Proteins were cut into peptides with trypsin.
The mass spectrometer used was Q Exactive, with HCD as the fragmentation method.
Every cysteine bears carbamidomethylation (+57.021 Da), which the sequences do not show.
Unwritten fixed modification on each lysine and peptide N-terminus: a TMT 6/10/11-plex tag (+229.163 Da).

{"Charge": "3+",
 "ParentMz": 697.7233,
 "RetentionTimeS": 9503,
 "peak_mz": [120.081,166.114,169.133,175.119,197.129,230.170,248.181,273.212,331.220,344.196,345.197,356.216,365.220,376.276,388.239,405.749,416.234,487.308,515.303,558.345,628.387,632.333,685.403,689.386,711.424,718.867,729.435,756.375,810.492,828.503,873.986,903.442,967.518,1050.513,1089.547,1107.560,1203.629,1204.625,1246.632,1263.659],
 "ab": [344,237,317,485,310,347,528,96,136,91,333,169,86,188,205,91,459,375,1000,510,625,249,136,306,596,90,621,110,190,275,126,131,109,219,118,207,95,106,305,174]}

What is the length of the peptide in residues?
Its length is 16 residues.

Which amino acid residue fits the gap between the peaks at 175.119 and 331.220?
Gap 156.101: arginine (R), residue mass 156.101.

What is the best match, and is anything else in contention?
DAVITVPVFFNQAERR
Match confidence: confident

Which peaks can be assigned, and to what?
- 120.081: Imm-F
- 166.114: y2 2+
- 169.133: internal-VP-CO
- 175.119: y1
- 197.129: internal-VP
- 230.170: cleaved tag
- 331.220: y2
- 344.196: internal-PVF
- 345.197: b1
- 388.239: a2
- 416.234: b2
- 487.308: a3
- 515.303: b3
- 628.387: b4
- 632.333: y10 2+
- 711.424: b5-H2O
- 729.435: b5
- 756.375: y6-NH3
- 810.492: b6-H2O
- 828.503: b6
- 873.986: y15 2+
- 903.442: y7-NH3
- 1050.513: y8-NH3
- 1246.632: y10-NH3
- 1263.659: y10

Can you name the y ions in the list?
y1, y2, y10 and y15.

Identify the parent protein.
Hypoxia up-regulated protein 1 (HYOU1, Q9Y4L1), residues 171 to 186.